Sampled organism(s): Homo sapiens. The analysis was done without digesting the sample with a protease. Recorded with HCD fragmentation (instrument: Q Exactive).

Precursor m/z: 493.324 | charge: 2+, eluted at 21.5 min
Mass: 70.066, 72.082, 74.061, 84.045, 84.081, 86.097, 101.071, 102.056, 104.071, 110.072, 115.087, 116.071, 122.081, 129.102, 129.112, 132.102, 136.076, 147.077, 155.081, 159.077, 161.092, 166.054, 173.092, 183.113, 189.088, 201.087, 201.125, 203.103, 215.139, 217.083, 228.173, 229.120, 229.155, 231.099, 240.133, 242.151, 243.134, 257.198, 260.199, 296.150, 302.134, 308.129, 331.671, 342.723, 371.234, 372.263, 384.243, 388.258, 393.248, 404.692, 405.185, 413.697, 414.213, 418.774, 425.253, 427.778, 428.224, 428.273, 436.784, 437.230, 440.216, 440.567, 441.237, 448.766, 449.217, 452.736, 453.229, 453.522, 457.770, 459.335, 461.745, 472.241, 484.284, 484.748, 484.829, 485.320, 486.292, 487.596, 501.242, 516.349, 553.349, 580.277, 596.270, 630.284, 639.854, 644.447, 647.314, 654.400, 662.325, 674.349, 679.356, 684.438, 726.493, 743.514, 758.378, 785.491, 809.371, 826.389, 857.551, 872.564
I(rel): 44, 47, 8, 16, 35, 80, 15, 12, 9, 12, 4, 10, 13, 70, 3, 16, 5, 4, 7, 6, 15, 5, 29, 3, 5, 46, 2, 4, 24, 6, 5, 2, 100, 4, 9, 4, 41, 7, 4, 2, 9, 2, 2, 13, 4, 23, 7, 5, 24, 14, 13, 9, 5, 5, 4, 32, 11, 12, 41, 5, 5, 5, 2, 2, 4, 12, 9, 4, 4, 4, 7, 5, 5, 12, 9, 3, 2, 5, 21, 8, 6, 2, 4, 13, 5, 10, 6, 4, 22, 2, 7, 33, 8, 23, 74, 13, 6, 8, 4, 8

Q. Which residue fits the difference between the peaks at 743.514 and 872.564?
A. The match is glutamate (E): gap 129.050, residue mass 129.043.

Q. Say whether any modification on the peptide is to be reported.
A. The answer is no.

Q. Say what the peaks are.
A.
mz,ion
132.102,y1
388.258,y3
516.349,y4
644.447,y5
743.514,y6
372.263,y6(2+)
872.564,y7
436.784,y7(2+)
243.134,b2
726.493,b6
427.778,b7(2+)
242.151,y2-18
371.234,y3-17
428.273,y7-17(2+)
418.774,b7-18(2+)
215.139,a2
72.082,imm(V)
84.045,imm(E-18)
84.081,imm(K-17)
86.097,imm(L/I)
101.071,imm(Q)
102.056,imm(E)

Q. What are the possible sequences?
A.
1) IEVKKKQL [95%]